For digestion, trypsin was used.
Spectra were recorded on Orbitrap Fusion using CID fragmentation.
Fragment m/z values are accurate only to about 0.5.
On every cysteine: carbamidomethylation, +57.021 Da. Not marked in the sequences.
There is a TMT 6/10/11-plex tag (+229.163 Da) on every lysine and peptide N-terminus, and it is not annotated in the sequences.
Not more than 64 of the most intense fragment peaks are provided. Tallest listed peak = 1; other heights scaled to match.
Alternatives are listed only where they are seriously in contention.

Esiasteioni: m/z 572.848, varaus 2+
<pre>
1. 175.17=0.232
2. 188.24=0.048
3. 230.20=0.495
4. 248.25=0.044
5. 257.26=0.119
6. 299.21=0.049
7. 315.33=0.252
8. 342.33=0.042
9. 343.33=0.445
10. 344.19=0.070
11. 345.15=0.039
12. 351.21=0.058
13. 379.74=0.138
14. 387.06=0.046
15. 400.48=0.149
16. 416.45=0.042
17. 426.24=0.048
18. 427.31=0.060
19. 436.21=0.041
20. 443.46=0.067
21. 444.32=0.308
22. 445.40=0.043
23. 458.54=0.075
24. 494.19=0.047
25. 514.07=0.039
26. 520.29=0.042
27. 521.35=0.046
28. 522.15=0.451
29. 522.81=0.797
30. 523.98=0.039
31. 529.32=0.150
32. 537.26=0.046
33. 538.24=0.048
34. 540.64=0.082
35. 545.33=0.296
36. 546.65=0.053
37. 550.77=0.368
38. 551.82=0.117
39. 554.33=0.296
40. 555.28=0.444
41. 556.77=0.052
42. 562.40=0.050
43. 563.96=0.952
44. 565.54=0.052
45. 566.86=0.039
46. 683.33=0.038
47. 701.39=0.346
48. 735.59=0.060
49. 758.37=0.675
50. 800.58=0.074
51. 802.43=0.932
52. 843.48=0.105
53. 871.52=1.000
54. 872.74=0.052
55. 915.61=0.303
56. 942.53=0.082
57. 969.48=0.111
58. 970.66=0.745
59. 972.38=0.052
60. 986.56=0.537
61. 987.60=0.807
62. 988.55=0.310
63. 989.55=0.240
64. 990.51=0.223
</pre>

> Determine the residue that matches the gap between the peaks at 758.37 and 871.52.
Gap of 113.15 observed, consistent with residue mass 113.08 for leucine or isoleucine (L/I).

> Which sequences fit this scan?
LTEQGLVR 99%

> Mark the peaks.
175.17 [y(1)]; 257.26 [y(2)-NH3]; 315.33 [a(1)]; 343.33 [b(1)]; 351.21 [y(6) 2+]; 416.45 [a(2)]; 444.32 [y(4) or b(2)]; 545.33 [a(3)]; 554.33 [y(5)-H2O]; 563.96 [parent-H2O 2+]; 701.39 [y(6)]; 758.37 [b(5)]; 802.43 [y(7)]; 843.48 [a(6)]; 871.52 [b(6)]; 970.66 [b(7)]

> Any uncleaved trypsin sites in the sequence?
No site was missed.